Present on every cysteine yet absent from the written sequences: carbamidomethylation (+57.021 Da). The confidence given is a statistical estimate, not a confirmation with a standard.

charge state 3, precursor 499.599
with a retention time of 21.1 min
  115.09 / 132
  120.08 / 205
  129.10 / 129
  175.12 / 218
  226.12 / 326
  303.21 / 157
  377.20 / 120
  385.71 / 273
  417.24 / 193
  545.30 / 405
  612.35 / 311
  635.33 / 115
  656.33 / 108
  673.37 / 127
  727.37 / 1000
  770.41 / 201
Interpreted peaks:
y1 +R	175.12
y3 +LE	417.24
y4 +Q	545.30
y5 +Q	673.37
y6 +P	770.41
y6²⁺	385.71
b5	612.35
b6 +D	727.37
y5-NH3	656.33
y6-NH3²⁺	377.20
internal PQ	226.12
Shortlist:
1) NRIDIDPQQLER (prob. 0.98)
Modified residues: none | Elemental formula: C62H105N21O22 | Calculated monoisotopic mass: 1495.7743 Da | Intensity explained: 82% | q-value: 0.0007 | Order not shown by the fragments: N1-I5, L10-E11

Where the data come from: Conditions of this sample: material: biological traces on historical clothing; extract: SDS-PAGE single band, trypsin digest. Protein cleavage by trypsin. Acquisition was done on Orbitrap Astral.